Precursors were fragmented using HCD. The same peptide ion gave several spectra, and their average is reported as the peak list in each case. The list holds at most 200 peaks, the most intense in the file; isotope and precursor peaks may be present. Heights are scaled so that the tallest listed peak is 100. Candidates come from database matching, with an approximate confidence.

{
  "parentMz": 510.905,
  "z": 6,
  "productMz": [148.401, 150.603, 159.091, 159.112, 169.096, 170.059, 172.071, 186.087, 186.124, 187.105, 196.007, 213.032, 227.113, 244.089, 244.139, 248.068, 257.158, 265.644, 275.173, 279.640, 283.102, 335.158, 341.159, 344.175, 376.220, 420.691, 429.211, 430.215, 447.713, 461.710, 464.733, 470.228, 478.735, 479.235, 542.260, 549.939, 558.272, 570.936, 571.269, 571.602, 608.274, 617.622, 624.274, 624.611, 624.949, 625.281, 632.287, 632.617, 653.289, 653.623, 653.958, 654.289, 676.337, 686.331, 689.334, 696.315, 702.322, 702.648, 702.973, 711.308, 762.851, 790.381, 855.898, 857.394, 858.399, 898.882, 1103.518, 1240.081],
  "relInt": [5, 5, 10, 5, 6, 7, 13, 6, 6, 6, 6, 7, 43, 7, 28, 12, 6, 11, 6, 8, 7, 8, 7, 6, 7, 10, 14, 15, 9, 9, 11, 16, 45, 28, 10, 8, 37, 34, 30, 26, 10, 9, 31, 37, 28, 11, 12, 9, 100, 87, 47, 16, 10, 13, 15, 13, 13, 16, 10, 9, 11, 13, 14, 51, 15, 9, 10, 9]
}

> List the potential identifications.
SRWQQGNVFSC[+57.0215]SVM[+15.9949]HEALHNHYTQK
Estimated confidence: 95%
Close rivals: none

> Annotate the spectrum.
- imm(W), 159.091
- internal SV-CO, 159.112
- internal SV-H2O, 169.096
- internal GN, 172.071
- internal QG, 186.087
- internal SV, 187.105
- b2-NH3+, 227.113
- b2+, 244.139
- internal SC[+57.0215], 248.068
- y2-H2O+, 257.158
- y2+, 275.173
- b4++, 279.640
- b5-NH3++, 335.158
- y3+, 376.220
- b7-NH3++, 420.691
- b3+, 430.215
- b8-NH3++, 470.228
- b8++, 478.735
- b8++ iso1, 479.235
- b4+, 558.272
- y14+++, 570.936
- y14+++ iso1, 571.269
- y14+++ iso2, 571.602
- y15+++, 624.274
- y15+++ iso1, 624.611
- y15+++ iso2, 624.949
- y15+++ iso3, 625.281
- y16+++, 653.289
- y16+++ iso1, 653.623
- y16+++ iso2, 653.958
- y16+++ iso3, 654.289
- y5+, 676.337
- b5+, 686.331
- y11++, 689.334
- y17+++, 702.322
- y17+++ iso1, 702.648
- y17+++ iso2, 702.973
- y12++, 762.851
- y6+, 790.381
- y14++, 855.898
- b7+, 857.394
- b7+ iso1, 858.399
- b9+, 1103.518